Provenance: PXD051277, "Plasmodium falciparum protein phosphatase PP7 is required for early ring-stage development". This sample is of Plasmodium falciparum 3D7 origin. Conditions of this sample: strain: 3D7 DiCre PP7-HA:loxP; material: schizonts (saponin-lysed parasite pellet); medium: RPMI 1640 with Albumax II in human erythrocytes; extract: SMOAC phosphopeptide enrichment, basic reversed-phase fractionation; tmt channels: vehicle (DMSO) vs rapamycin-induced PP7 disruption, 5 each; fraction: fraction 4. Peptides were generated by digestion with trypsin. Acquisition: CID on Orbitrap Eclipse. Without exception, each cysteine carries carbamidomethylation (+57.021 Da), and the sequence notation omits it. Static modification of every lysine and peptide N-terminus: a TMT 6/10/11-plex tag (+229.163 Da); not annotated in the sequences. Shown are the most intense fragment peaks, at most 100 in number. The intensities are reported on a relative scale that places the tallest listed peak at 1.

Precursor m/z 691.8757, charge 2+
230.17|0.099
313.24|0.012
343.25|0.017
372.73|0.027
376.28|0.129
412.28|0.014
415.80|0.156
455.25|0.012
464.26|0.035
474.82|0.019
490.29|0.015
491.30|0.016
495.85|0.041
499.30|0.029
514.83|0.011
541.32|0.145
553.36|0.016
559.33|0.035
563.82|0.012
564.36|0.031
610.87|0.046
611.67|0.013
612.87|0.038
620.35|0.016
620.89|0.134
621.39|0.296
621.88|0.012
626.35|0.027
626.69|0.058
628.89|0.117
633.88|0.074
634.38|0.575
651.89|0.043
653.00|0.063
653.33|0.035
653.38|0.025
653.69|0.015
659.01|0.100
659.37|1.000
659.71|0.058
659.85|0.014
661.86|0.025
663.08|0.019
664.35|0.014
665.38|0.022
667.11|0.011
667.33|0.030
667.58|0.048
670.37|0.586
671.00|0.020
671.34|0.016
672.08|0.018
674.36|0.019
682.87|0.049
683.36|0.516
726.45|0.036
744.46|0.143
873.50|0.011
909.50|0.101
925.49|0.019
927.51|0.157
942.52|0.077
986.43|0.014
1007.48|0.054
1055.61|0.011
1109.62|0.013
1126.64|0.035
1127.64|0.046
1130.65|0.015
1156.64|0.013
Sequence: IS(ph)EPRDK
Confidence: near certain
Calculated mass: 1381.7372 Da
Error: -0.3 ppm
Intensity explained: 25%
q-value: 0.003
Protein match: Long-chain-fatty-acid--CoA ligase (PF3D7_0525100, Q8I3L4)
Organism: Plasmodium falciparum
Measured neutral mass: 1381.737 Da
Order not fixed by the main ion series: P4-R5
Peak assignments: intact tag (230.17); b(1) (343.25); y(4)++ (372.73); y(1) (376.28); b(2)-H3PO4 (412.28); b(6)-H3PO4++ (455.25); y(2) (491.30); b(3)-H3PO4 (541.32); p-H2O++ (682.87); p-NH3++ (683.36); y(4)-H2O (726.45); y(4) (744.46); y(5) (873.50); b(6)-H3PO4 (909.50); y(6)-H3PO4 (942.52); b(6) (1007.48)